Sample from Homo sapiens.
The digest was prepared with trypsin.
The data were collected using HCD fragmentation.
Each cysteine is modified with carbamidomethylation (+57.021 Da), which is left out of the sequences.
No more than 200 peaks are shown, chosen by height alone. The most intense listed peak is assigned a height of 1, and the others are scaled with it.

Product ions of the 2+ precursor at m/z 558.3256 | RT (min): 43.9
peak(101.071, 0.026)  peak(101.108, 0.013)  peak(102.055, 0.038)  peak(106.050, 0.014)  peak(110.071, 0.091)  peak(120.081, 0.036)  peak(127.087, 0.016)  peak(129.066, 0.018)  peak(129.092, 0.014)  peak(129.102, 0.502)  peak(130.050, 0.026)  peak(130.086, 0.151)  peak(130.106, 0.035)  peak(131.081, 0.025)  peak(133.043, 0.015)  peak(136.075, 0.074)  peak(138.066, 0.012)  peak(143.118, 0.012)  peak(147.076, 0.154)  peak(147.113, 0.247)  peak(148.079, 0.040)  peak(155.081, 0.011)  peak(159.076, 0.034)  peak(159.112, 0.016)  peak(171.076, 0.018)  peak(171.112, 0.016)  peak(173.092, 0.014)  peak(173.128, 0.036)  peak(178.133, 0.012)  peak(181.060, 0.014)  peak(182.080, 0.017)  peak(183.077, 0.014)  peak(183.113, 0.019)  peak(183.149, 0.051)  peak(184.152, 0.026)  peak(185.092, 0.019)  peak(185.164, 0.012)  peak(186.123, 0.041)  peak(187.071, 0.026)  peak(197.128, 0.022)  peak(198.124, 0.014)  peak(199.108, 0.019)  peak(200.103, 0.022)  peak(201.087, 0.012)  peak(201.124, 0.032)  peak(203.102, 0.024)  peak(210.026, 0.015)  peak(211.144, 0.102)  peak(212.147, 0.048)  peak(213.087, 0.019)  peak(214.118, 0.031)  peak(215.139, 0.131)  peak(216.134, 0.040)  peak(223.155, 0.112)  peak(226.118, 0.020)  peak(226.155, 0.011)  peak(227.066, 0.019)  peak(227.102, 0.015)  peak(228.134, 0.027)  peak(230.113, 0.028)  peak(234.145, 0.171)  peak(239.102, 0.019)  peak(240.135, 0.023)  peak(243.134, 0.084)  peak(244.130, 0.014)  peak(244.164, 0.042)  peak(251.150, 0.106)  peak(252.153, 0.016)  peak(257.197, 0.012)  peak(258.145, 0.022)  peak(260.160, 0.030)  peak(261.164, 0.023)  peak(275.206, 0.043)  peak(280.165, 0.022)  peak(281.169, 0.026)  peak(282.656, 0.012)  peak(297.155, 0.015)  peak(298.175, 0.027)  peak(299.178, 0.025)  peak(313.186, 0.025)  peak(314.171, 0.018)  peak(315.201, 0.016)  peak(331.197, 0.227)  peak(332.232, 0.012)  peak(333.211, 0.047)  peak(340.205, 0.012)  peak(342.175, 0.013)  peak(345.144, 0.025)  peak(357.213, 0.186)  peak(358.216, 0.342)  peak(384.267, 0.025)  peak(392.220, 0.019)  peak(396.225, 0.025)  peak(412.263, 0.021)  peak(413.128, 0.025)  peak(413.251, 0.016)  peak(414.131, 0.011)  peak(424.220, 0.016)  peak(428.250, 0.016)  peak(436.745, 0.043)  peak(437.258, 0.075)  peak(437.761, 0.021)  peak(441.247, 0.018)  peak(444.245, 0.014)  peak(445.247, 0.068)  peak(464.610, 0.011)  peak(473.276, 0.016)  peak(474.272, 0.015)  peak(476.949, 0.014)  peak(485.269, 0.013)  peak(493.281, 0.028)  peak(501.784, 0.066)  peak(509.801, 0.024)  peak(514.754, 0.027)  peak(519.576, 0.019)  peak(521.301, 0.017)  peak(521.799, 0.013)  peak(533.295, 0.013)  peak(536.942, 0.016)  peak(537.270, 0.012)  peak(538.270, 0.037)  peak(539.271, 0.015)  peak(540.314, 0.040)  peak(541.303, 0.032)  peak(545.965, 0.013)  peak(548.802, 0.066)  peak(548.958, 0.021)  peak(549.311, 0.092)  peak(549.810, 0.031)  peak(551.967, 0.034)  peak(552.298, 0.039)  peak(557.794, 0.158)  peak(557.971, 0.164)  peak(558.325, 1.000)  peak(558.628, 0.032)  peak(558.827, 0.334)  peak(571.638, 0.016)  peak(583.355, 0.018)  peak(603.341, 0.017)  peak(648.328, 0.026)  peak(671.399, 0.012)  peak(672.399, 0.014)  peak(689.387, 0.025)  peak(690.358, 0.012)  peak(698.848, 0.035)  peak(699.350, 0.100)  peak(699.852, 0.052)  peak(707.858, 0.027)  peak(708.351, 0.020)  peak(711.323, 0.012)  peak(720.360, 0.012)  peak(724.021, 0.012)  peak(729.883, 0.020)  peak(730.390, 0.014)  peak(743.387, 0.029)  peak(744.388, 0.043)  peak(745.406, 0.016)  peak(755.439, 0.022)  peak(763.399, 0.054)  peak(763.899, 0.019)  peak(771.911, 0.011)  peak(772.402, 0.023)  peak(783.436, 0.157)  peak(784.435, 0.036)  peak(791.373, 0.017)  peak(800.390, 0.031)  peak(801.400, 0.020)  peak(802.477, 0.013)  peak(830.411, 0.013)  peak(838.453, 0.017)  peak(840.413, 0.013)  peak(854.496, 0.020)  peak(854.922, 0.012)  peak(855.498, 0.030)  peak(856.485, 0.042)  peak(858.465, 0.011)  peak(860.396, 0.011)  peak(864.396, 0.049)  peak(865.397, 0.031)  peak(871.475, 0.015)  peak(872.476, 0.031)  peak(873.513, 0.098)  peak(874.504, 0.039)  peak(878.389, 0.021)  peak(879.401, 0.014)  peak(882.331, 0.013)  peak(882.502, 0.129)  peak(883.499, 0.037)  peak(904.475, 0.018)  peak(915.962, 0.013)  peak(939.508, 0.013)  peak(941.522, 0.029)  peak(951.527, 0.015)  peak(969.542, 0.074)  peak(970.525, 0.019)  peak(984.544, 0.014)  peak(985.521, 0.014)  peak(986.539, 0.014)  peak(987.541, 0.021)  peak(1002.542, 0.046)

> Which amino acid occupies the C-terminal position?
Lysine [K].

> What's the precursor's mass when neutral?
The expression (m/z − 1.00728) × 2 evaluates to 1114.637 Da.

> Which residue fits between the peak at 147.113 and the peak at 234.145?
Spacing 87.032 -> serine (S), residue mass 87.032.

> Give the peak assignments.
147.113  y1 +K
234.145  y2 +S
333.211  y3 +V
533.295  y5 +AE
689.387  y6 +R
802.477  y7 +L
873.513  y8 +A
437.258  y8++
501.784  y9++ +E
243.134  b2 +LE
314.171  b3 +A
583.355  b5 +LR
783.436  b7 +AE
392.220  b7++
882.502  b8 +V
969.542  b9 +S
485.269  b9++
129.102  y1-H2O
130.086  y1-NH3
216.134  y2-H2O
315.201  y3-H2O
444.245  y4-H2O
258.145  y5-H2O++
855.498  y8-H2O
856.485  y8-NH3
984.544  y9-H2O
985.521  y9-NH3
951.527  b9-H2O
215.139  a2
755.439  a7
558.325  prec++
412.263  internal ALRA
101.108  K immonium
102.055  E immonium
130.106  y1-H2O isotope
437.761  y8++ isotope
558.827  prec++ isotope
784.435  b7 isotope
883.499  b8 isotope

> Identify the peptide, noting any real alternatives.
LEALRAEVSK - confident